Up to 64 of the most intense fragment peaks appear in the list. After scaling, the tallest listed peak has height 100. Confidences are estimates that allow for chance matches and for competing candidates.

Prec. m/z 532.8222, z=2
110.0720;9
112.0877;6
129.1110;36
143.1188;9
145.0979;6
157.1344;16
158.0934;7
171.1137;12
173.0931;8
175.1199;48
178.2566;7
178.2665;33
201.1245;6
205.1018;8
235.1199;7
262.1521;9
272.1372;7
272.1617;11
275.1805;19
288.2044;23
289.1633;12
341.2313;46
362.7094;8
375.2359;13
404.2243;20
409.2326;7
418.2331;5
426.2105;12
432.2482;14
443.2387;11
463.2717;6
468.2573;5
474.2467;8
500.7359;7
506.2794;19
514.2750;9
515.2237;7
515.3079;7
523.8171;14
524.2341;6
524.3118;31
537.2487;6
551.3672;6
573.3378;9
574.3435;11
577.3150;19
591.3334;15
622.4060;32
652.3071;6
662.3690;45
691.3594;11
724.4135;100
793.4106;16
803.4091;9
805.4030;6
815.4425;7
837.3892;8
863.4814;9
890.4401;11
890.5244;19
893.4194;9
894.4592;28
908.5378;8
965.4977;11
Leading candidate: AIRPIAPGNR
Confidence: 0.99
Theoretical neutral mass: 1063.6251 Da; Explained intensity: 43%; Bonds covered: 5 of 9; Protein: Ketal pyruvate transferase protein (pssM, Q2K5A7); Residues: 184-193; Neutral mass: 1063.630 Da
Identified fragments: 112.0877: R-NH3 immonium, 157.1344: a2, 158.0934: y1-NH3, 175.1199: y1, 272.1372: y2-NH3, 289.1633: y2, 341.2313: b3, 362.7094: y7++, 426.2105: y4-NH3, 432.2482: y8-NH3++, 443.2387: y4, 514.2750: y5, 523.8171: precursor-H2O++, 524.3118: precursor-NH3++, 551.3672: b5, 622.4060: b6, 724.4135: y7, 863.4814: y8-NH3, 890.5244: b9
Probable second peptide in the scan: GDSNNAMLSR (2+, m/z 532.75): 262.1521: y2, 375.2359: y3, 506.2794: y4, 577.3150: y5, 691.3594: y6, 805.4030: y7

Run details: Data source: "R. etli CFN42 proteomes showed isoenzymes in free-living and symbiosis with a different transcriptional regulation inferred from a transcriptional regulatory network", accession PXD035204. Sampled organism(s): Rhizobium etli CFN 42. The sample was digested using trypsin. Spectra from LTQ, fragmentation method HCD.